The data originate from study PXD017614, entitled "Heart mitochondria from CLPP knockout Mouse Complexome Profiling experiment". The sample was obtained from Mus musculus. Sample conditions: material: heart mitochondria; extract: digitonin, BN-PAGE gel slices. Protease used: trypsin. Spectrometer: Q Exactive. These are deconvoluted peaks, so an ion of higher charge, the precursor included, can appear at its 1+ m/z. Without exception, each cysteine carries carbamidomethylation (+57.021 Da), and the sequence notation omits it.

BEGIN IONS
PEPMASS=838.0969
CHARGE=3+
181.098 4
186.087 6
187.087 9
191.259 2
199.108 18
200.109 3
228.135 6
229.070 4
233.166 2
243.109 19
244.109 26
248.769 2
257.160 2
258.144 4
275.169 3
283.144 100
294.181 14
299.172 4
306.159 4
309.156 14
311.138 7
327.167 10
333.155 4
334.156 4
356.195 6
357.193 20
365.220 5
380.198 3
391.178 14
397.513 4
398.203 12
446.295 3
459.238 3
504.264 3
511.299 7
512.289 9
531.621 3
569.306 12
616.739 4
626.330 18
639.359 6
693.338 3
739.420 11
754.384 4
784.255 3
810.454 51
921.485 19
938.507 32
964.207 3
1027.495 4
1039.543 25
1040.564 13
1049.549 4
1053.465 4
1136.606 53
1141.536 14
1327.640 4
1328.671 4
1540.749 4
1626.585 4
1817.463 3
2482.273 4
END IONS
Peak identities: 275.17 (y2 +QK) | 511.30 (y4 +HV) | 639.36 (y5 +Q) | 754.38 (y6 +D) | 1027.50 (y8 +CL) | 1141.54 (y9 +N) | 1327.64 (y11 +SV) | 1540.75 (y13 +NV) | 357.19 (b3 +IGW) | 504.26 (b4 +F) | 257.16 (y2-18) | 258.14 (y2-17)
First choice: IGWFLGGQLNVSVNCLDQHVQK
How sure: 0.90
Mods: only the fixed ones; Matched intensity: 11%; Bond coverage: 10 of 21; Species: Mus musculus; Order not shown by the fragments: I1-W3, L5-L9, N10-V11, S12-V13, C15-L16, H19-V20, Q21-K22